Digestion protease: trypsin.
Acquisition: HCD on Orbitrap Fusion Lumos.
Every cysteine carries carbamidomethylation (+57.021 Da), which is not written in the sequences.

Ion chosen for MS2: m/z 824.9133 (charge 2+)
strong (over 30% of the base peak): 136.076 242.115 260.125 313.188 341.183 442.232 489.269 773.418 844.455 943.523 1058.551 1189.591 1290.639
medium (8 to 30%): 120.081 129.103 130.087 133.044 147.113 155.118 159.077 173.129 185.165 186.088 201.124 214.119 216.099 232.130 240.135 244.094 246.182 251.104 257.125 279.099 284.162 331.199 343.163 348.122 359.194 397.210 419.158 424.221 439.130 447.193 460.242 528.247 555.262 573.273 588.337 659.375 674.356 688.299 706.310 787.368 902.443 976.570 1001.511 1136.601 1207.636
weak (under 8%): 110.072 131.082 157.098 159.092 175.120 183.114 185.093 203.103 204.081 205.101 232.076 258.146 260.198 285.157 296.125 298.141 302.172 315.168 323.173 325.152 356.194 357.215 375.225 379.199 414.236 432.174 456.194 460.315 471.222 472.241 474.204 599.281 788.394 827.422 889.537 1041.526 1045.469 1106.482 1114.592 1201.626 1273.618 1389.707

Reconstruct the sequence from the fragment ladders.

The precursor appears at m/z 824.9133 with charge 2+; its neutral mass is 1647.812 Da.

y ladder, read from the C-terminal end, beginning with water plus a proton (19.018):
y1 147.113: +128.095 = K
y2 246.182: +99.069 = V
y3 375.225: +129.043 = E
y4 489.269: +114.044 = N
y5 588.337: +99.068 = V
y6 659.375: +71.038 = A
y7 773.418: +114.043 = N
y8 844.455: +71.037 = A
y9 943.523: +99.068 = V
y10 1058.551: +115.028 = D
y11 1189.591: +131.040 = M
y12 1290.639: +101.048 = T
y13 1389.707: +99.068 = V
From the last y ion to the whole peptide (MH+): 259.11 = perhaps C(+57.02) + V, or M + Q (order unknown)

From the N-terminus, the b series, with one proton (1.007) as its origin:
b2 159.077: +158.070 = perhaps A + S, or G + T (order unknown)
b3 260.125: +101.048 = T
b4 359.194: +99.069 = V
b5 460.242: +101.048 = T
b7 706.310: +246.068 = perhaps D + M (order unknown)

From these steps alone: [158.070]TVTMDVANAVNEVK.

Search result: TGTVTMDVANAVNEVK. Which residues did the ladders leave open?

The gap of 158.070 is TG, calculated 158.069.
Its calculated mass is 1647.814 Da, and the precursor gives 1647.812.

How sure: confident
Fragment assignments: 129.103 is y1-H2O, 130.087 is y1-NH3, 131.082 is a2, 147.113 is y1, 159.077 is b2, 173.129 is int TV-CO, 183.114 is int TV-H2O, 186.088 is int AN, 201.124 is int TV, 214.119 is int VN, 216.099 is int NE-CO, 232.130 is a3, 240.135 is int GTV-H2O, 242.115 is b3-H2O, 244.094 is int NE, 246.182 is y2, 257.125 is int ANA, 258.146 is int GTV, 260.125 is b3, 284.162 is int TVT-H2O, 285.157 is int VAN, 302.172 is int TVT, 325.152 is int VNE-H2O, 331.199 is a4, 341.183 is b4-H2O, 343.163 is int VNE, 348.122 is int TMD, 356.194 is int VANA, 357.215 is y3-H2O, 359.194 is b4, 375.225 is y3, 442.232 is b5-H2O, 447.193 is int VTMD, 460.242 is b5, 472.241 is y4-NH3, 489.269 is y4, 573.273 is b6-H2O, 588.337 is y5, 659.375 is y6, 688.299 is b7-H2O, 706.310 is b7, 773.418 is y7, 787.368 is b8-H2O, 827.422 is y8-NH3, 844.455 is y8, 943.523 is y9, 1041.526 is y10-NH3, 1058.551 is y10, 1189.591 is y11, 1273.618 is y12-NH3, 1290.639 is y12, 1389.707 is y13